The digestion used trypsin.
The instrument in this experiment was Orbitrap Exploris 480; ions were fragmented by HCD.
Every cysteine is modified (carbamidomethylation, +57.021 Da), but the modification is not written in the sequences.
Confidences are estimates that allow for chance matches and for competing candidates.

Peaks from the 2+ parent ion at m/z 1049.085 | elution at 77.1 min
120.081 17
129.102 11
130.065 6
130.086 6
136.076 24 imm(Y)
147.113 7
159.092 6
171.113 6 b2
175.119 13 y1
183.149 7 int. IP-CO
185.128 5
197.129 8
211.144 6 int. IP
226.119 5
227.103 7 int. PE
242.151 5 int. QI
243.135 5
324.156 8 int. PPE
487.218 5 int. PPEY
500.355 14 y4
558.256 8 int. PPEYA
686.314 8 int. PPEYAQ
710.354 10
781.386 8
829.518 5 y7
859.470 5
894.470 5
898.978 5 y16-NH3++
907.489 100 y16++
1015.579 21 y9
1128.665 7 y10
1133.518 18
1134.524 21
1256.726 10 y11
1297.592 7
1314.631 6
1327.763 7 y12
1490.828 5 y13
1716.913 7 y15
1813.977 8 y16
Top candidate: GLIPPEYAQIGETLDVIIR
P(correct): 99%
Modifications: none | Theoretical neutral mass: 2096.1518 Da | Bonds covered: 11 of 18 | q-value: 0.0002 | Measured neutral mass: 2096.155 Da | Residues whose order the peaks leave open: G1-L2, P5-E6, G11-E12, T13-D15, V16-I18